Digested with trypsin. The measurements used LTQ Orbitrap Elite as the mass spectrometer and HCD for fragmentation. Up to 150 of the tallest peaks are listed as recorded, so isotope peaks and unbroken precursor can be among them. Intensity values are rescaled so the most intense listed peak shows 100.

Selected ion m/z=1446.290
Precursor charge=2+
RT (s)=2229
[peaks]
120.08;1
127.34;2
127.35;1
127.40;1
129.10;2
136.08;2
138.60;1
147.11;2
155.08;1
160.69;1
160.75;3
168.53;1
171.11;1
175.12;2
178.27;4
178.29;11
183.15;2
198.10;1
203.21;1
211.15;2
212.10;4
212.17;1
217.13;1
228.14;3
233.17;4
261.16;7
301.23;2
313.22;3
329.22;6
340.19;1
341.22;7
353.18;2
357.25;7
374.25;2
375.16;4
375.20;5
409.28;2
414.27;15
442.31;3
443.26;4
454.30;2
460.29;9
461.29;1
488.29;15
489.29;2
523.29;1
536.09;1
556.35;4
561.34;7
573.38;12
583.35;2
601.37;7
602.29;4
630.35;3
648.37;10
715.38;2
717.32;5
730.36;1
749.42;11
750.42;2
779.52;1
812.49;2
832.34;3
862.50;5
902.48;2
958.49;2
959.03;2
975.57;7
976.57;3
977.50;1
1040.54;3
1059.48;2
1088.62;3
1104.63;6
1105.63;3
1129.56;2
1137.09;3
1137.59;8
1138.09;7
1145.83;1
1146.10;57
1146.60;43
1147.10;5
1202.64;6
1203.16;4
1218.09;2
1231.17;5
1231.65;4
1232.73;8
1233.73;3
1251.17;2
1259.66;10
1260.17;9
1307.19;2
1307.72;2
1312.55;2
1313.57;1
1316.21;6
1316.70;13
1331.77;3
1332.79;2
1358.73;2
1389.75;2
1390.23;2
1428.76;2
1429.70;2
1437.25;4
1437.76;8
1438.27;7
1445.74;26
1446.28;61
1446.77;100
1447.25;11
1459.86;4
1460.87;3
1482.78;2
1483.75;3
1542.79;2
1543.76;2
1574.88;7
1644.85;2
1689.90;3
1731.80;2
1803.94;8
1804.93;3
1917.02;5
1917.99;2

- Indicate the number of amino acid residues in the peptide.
  Length: 26 residues.

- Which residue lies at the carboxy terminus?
  K = lysine.

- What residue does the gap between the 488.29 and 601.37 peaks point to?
  With a residue mass of 113.08, leucine or isoleucine (L/I) matches the gap of 113.08.

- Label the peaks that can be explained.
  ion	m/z
y(1)	147.11
y(3)	357.25
y(4)	414.27
y(5)	561.34
y(6)	648.37
y(7)	749.42
y(8)	862.50
y(9)	975.57
y(10)	1104.63
y(11)	1232.73
y(12)	1331.77
y(13)	1459.86
y(14)	1574.88
y(15)	1689.90
y(16)	1803.94
y(16)^2+	902.48
y(17)	1917.02
y(17)^2+	959.03
y(18)^2+	1040.54
y(20)^2+	1146.10
y(22)^2+	1231.17
y(23)^2+	1259.66
y(24)^2+	1316.21
y(25)^2+	1389.75
b(2)	261.16
b(3)	374.25
b(5)	488.29
b(6)	601.37
b(10)	1088.62
b(11)	1202.64
b(24)^2+	1316.70
y(1)-18	129.10
y(20)-18^2+	1137.09
y(20)-17^2+	1137.59
y(23)-17^2+	1251.17
y(24)-18^2+	1307.19
y(24)-17^2+	1307.72
b(6)-18	583.35
b(9)-17	958.49
b(14)-18	1542.79
b(14)-17	1543.76
a(2)	233.17
a(5)	460.29
a(6)	573.38
precursor-18^2+	1437.25
precursor-17^2+	1437.76
precursor^2+	1446.28
int GP	155.08
int IG	171.11
int LP-28	183.15
int LP	211.15
int PN	212.10
int LN	228.14
int IGGL	341.22
int FIGG	375.20
int PNYLN	602.29
int PNYLND	717.32
imm(F)	120.08
imm(Y)	136.08
a(5) isotope	461.29
b(5) isotope	489.29
y(7) isotope	750.42
y(9) isotope	976.57
y(10) isotope	1105.63
y(20)-17^2+ isotope	1138.09
y(20)^2+ isotope	1146.60
y(20)^2+ 2nd isotope	1147.10
y(11) isotope	1233.73
y(23)^2+ isotope	1260.17
y(12) isotope	1332.79
precursor-17^2+ isotope	1438.27
precursor^2+ isotope	1446.77
y(13) isotope	1460.87

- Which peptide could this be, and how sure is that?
  LFIGGLPNYLNDDQVKELLTSFGPLK [strong, 90%]